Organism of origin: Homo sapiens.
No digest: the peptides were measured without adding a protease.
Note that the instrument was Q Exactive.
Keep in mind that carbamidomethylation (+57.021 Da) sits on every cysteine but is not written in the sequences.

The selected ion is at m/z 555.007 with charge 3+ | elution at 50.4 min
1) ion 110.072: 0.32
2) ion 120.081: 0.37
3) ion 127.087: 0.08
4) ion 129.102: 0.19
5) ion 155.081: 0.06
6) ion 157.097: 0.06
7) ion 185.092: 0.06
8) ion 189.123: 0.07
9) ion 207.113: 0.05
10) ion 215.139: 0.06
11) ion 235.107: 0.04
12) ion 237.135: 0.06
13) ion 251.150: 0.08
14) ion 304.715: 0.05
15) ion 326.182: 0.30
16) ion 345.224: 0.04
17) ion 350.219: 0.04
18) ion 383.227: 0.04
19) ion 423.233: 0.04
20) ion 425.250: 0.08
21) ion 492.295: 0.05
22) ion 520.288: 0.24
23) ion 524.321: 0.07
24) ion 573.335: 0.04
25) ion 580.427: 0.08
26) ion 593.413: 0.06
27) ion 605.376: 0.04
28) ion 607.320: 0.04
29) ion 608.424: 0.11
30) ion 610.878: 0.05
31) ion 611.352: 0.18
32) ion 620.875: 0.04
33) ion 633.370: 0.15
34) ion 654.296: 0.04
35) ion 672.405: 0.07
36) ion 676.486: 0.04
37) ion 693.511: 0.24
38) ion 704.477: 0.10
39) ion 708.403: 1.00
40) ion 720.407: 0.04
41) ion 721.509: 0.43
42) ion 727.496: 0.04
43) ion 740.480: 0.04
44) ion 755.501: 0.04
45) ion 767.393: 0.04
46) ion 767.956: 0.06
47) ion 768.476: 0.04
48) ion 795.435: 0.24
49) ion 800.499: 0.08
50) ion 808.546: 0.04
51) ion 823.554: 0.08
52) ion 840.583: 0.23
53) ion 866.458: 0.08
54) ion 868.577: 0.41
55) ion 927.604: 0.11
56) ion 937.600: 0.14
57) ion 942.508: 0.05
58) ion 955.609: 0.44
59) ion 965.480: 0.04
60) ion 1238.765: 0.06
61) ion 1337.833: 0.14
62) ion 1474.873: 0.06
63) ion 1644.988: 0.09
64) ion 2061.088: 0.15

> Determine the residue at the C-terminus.
That is glycine (G).

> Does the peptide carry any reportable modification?
No, nothing to report.

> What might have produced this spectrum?
KPRLLLFSPSVVHLG
Match confidence: 99%

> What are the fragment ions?
- y2, 189.123
- y3, 326.182
- y4, 425.250
- y5, 524.321
- y6, 611.352
- y7, 708.403
- y8, 795.435
- y9, 942.508
- y14++, 767.956
- b5, 608.424
- b5++, 304.715
- b6, 721.509
- b7, 868.577
- b8, 955.609
- b11, 1238.765
- b12, 1337.833
- b6-NH3, 704.477
- b8-H2O, 937.600
- b11-H2O++, 610.878
- a5, 580.427
- a6, 693.511
- a7, 840.583
- int SP-CO, 157.097
- int SP, 185.092
- int FS-CO, 207.113
- int FS, 235.107
- int VH, 237.135
- int HL, 251.150
- int VHL, 350.219
- int PSVV, 383.227
- int SVVH, 423.233
- int PSVVH, 520.288
- int PRLLL, 593.413
- int PSVVHL, 633.370
- int PRLLLF, 740.480
- imm H, 110.072
- imm F, 120.081

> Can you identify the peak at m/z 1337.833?
Ion b12 is the peak at m/z 1337.833: the first 12 residues (KPRLLLFSPSVV), charge 1+.